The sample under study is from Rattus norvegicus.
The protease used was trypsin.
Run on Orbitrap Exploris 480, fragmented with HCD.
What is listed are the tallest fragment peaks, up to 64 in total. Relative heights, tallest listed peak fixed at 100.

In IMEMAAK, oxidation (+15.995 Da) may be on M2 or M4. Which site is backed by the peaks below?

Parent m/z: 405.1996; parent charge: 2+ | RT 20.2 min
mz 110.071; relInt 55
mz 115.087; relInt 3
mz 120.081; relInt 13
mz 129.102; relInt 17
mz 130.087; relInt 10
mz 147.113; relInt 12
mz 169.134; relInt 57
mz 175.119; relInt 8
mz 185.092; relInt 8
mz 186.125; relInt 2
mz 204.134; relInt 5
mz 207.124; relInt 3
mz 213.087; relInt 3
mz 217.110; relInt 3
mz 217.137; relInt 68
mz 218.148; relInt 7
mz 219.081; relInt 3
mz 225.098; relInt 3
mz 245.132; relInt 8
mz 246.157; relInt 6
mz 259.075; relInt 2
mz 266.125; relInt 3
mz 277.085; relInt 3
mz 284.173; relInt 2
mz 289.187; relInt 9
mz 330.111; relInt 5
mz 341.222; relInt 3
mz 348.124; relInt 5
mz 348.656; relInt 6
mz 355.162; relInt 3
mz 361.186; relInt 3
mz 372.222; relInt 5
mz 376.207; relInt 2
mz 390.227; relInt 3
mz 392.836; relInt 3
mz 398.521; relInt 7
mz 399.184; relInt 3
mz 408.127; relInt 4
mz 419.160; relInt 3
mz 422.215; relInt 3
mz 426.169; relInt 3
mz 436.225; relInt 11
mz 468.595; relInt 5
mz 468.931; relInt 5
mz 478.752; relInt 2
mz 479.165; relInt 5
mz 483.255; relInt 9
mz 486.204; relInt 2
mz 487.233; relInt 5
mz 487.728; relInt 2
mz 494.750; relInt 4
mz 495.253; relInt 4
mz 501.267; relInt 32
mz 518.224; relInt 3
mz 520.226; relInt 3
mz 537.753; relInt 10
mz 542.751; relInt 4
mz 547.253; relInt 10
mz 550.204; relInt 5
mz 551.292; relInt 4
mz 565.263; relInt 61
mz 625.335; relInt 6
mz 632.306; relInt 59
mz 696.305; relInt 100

Looking at b(2)+ at 245.132, y(4)+ at 436.225 and y(5)+ at 565.263, the match is with M4, not with M2. Site assignment: M4 (IMEM(ox)AAK).

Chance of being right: 99%
Assigned peaks: 129.10 y(1)-H2O+; 130.09 y(1)-NH3+; 147.11 y(1)+; 217.14 a(2)+; 218.15 y(2)+; 219.08 int M(ox)A; 245.13 b(2)+; 259.08 int EM(ox)-H2O; 277.09 int EM(ox); 289.19 y(3)+; 330.11 int EM(ox)A-H2O; 348.12 int EM(ox)A; 348.66 y(6)++; 372.22 y(4)-CH4SO+; 408.13 int MEM(ox); 419.16 int EM(ox)AA; 436.23 y(4)+; 479.17 int MEM(ox)A; 501.27 y(5)-CH4SO+; 547.25 y(5)-H2O+; 565.26 y(5)+; 632.31 y(6)-CH4SO+; 696.31 y(6)+